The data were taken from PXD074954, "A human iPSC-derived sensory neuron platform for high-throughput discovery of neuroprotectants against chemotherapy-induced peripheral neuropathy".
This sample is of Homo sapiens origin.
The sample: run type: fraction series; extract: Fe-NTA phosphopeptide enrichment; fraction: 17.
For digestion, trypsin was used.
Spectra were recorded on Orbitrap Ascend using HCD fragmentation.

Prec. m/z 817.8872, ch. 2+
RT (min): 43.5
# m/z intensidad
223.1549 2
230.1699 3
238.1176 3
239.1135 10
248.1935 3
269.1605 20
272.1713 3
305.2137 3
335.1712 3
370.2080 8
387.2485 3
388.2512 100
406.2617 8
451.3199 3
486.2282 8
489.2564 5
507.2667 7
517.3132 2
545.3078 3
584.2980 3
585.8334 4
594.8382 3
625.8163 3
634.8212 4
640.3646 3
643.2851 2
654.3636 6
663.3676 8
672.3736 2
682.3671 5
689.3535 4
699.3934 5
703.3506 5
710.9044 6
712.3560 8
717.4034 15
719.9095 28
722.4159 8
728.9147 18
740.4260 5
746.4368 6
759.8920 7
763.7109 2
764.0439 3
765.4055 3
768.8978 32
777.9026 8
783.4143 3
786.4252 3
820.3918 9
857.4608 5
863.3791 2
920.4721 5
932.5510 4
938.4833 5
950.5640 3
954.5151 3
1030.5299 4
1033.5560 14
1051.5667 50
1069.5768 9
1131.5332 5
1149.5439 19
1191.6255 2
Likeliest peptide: [TMTpro]-T[Phospho]PPAS[Phospho]PLHTHI, 99%
Cleavages seen: 5 of 10; Taxon: Homo sapiens; Observed mass: 1633.760 Da; Order not fixed by the main ion series: P2-S5, P6-L7, H10-I11
Matched peaks: 269.1605 = y2, 370.2080 = y3, 507.2667 = y4, 717.4034 = y6, 1149.5439 = y10, 486.2282 = b1, 489.2564 = y4-H2O, 699.3934 = y6-H2O, 786.4252 = y7-H3PO4, 857.4608 = y8-H3PO4, 954.5151 = y9-H3PO4, 1051.5667 = y10-H3PO4, 1131.5332 = y10-H2O, 820.3918 = b5-H3PO4, 1030.5299 = b7-H3PO4, 584.2980 = b8-H3PO4(2+), 634.8212 = b9-H3PO4(2+), 703.3506 = b10-H3PO4(2+), 768.8978 = precursor-H3PO4(2+), 643.2851 = int(PPAS[Phospho]PL), 305.2137 = intact tag